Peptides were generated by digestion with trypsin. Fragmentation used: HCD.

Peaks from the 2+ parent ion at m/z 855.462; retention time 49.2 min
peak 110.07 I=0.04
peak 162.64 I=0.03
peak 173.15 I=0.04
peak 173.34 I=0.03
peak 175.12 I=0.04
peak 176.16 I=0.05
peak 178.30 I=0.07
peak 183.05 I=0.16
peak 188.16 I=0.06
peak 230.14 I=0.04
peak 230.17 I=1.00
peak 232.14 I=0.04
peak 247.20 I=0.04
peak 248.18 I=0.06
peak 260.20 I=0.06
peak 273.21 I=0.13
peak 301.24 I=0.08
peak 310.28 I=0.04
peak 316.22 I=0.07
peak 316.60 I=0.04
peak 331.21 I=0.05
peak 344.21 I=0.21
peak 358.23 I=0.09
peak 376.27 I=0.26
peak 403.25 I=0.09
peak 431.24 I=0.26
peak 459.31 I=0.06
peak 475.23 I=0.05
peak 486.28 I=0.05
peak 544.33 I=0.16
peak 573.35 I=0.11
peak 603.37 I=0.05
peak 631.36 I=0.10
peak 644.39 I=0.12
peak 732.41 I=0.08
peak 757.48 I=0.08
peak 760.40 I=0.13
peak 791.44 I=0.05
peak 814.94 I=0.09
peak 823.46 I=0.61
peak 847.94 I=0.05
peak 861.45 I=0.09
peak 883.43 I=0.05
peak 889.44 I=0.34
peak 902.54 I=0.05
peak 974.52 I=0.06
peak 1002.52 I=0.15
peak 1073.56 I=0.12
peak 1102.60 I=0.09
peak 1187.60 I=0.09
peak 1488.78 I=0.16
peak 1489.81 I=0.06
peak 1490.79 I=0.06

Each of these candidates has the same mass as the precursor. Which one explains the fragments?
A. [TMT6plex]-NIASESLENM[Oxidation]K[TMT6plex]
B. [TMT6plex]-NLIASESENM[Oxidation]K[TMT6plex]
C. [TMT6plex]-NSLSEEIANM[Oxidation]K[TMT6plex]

C ([TMT6plex]-NSLSEEIANM[Oxidation]K[TMT6plex]).

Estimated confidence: firm
Peak labels: 230.17: tag ion, 316.22: a(1), 344.21: b(1), 376.27: y(1), 403.25: a(2), 431.24: b(2), 459.31: y(2)-CH4SO, 544.33: b(3), 573.35: y(3)-CH4SO, 631.36: b(4), 644.39: y(4)-CH4SO, 757.48: y(5)-CH4SO, 760.40: b(5), 823.46: precursor-CH4SO(2+), 861.45: a(6), 889.44: b(6), 1002.52: b(7), 1073.56: b(8), 1187.60: b(9)